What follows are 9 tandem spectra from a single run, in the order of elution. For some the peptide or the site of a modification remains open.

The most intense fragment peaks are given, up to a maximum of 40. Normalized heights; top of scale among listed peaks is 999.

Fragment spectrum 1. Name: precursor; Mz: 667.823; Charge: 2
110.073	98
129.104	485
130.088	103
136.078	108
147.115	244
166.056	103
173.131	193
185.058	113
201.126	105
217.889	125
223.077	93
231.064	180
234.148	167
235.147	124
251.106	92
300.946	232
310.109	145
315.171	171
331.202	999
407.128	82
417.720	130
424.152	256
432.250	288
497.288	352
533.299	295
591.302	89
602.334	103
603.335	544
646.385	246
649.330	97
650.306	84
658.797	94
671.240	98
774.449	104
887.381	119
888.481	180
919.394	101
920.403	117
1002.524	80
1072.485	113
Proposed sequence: DDTNNQITTPSK picked at isotope +1
Probability: 99%
Identified fragments:
129.104 y1-H2O
130.088 y1-NH3
147.115 y1
231.064 b2
234.148 y2
331.202 y3
432.250 y4
533.299 y5
646.385 y6
671.240 b6-NH3
774.449 y7
888.481 y8
1002.524 y9

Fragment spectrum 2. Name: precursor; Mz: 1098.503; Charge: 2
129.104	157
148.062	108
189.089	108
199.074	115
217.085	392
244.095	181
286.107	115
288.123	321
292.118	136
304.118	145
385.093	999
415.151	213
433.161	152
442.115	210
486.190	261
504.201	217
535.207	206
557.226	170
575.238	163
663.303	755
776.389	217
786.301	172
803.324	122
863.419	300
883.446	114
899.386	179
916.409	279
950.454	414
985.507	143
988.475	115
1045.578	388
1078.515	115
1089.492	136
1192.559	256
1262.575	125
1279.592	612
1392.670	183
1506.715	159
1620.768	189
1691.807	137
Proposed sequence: SESEAANNLSNQSSLKNESGE picked at isotope +1
Probability: 99%
Identified fragments:
148.062 y1
189.089 a2
199.074 b2-H2O
217.085 b2
244.095 int(NE)
286.107 b3-H2O
288.123 int(SEA)
292.118 y3
304.118 b3
415.151 b4-H2O
433.161 b4
486.190 b5-H2O
504.201 b5
535.207 y5
557.226 b6-H2O
575.238 b6
663.303 y6
776.389 y7
786.301 b8-NH3
803.324 b8
863.419 y8
899.386 b9-NH3
916.409 b9
950.454 y9
1078.515 y10
1089.492 parent-NH3^2
1192.559 y11
1262.575 y12-NH3
1279.592 y12
1392.670 y13
1506.715 y14
1620.768 y15
1691.807 y16

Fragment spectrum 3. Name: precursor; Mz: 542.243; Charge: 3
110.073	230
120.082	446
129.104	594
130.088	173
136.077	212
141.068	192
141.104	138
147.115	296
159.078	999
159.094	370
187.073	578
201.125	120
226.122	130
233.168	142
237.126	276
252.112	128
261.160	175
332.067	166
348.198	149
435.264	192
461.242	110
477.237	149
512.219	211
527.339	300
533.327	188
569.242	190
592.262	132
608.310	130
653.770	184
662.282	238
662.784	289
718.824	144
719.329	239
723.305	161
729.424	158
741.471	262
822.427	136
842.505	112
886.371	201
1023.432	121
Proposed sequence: DALWNHYMDESNK picked at isotope +2
Probability: 99%
Identified fragments:
110.073 imm H
129.104 y1-H2O
130.088 y1-NH3
136.077 imm Y
147.115 y1
159.078 a2
159.094 imm W
187.073 b2
252.112 int(NH)
261.160 y2
477.237 y4
512.219 y8^2
569.242 y9^2
592.262 y5
653.770 y10-NH3^2
662.282 y10^2
662.784 y10^2 iso1
718.824 y11^2
719.329 b6-H2O
723.305 y6
886.371 y7
1023.432 y8

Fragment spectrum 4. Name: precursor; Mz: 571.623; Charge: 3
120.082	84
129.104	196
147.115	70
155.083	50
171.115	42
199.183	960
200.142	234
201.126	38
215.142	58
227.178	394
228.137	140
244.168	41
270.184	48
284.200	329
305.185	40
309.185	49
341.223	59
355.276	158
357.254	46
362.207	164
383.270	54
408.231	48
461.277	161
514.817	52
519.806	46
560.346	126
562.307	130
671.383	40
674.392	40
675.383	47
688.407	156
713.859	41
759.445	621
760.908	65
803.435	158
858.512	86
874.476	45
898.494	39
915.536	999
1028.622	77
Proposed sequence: GDLSAGKDADFNIFNK picked at isotope +1
Probability: 45%
Identified fragments:
120.082 imm F
129.104 y1-H2O
147.115 y1
408.231 y3
713.859 y13^2

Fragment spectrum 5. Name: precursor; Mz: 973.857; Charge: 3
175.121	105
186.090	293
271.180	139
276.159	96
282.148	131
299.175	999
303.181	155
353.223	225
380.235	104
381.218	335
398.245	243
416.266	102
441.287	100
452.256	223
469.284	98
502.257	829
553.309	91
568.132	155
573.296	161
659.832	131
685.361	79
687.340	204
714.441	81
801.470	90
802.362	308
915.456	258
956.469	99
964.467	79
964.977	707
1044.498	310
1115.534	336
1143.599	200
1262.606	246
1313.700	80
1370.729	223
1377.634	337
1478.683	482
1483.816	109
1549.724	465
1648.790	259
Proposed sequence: EPHSVIGSSNLGASVIGGINNNSGGALIQR picked at isotope +1
Probability: 85%
Identified fragments:
175.121 y1
303.181 y2
416.266 y3
659.832 b14-H2O^2
714.441 y7
801.470 y8
1143.599 y11
1313.700 y13
1370.729 y14
1483.816 y15

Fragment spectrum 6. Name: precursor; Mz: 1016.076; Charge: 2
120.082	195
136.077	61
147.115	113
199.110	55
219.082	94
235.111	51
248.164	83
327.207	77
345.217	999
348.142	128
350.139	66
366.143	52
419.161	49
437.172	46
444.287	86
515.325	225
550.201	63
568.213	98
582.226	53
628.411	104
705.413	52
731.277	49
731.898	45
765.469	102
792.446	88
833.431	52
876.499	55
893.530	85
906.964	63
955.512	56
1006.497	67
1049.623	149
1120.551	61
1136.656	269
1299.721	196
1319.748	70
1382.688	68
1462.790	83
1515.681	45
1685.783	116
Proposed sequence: no reliable match

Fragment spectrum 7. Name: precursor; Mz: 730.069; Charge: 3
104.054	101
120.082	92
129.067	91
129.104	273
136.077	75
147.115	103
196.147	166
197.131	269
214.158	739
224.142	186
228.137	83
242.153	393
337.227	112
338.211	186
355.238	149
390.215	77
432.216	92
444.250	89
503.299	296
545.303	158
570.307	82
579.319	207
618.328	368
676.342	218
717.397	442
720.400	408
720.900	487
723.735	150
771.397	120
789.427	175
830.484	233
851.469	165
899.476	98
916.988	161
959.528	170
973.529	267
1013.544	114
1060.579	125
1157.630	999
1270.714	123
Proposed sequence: QIIMTSDKLPTEIVDLQSR picked at isotope +1
Probability: 99%
Identified fragments:
104.054 imm M
214.158 a2
224.142 b2-H2O
242.153 b2
337.227 b3-H2O
338.211 b3-NH3
355.238 b3
390.215 y3
432.216 int(TSDK)
444.250 int(SDKL)
503.299 y4
570.307 b5-NH3
579.319 y10^2
618.328 y5
717.397 y6
723.735 parent-H2O^3
830.484 y7
851.469 y15^2
899.476 b8-H2O
916.988 y16^2
959.528 y8
973.529 y17^2
1013.544 b9-NH3
1060.579 y9
1157.630 y10
1270.714 y11

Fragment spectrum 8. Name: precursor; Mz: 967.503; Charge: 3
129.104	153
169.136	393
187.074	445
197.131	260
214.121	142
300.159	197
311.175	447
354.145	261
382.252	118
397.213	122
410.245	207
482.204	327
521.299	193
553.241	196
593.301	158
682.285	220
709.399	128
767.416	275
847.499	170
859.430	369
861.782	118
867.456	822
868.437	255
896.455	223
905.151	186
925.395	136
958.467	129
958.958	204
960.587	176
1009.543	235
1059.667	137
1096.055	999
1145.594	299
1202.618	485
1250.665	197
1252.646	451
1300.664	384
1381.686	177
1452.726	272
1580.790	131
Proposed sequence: GELPVNVGNDEQDEDTKVINLVTTATK picked at isotope +1
Probability: 90%
Identified fragments:
129.104 y1-H2O
187.074 b2
300.159 b3
311.175 int(PVN)
397.213 b4
410.245 int(PVNV)
521.299 y5
593.301 b6-NH3
709.399 b7
847.499 y8
867.456 y24^3
905.151 y25^3
960.587 y9
1059.667 y10
1096.055 y20^2
1145.594 y21^2
1202.618 y22^2
1300.664 y24^2

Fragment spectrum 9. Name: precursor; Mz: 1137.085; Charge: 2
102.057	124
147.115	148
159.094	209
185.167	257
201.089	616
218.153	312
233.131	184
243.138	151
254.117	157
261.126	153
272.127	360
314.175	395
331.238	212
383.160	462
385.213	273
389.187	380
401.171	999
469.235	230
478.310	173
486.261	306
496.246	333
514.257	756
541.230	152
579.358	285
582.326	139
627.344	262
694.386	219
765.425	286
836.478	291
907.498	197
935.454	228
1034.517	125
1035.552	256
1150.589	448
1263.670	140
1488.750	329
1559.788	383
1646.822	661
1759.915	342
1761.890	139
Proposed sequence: EAAEILSAN[-17.0265]GAIDQAAADTFIAK
Probability: 70%
Identified fragments:
102.057 a1
147.115 y1
201.089 b2
218.153 y2
243.138 int(EI)
254.117 b3-H2O
272.127 b3
314.175 int(AEI)
331.238 y3
383.160 b4-H2O
385.213 int(AAEI)
401.171 b4
478.310 y4
486.261 a5
496.246 b5-H2O
514.257 b5
579.358 y5
627.344 b6
694.386 y6
765.425 y7
907.498 y9
1035.552 y10
1150.589 y11
1263.670 y12
1488.750 y15
1559.788 y16
1646.822 y17
1759.915 y18

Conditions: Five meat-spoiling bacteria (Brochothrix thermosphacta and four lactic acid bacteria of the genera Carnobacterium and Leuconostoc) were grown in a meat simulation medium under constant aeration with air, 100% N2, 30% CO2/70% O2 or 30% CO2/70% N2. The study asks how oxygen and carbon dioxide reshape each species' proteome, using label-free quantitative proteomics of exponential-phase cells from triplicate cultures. Recorded for this sample: material: bacterial cells; medium: meat simulation medium; time: exponential growth phase. Proteins were subjected to digestion with trypsin. The instrument in this experiment was Q Exactive HF-X; ions were fragmented by HCD.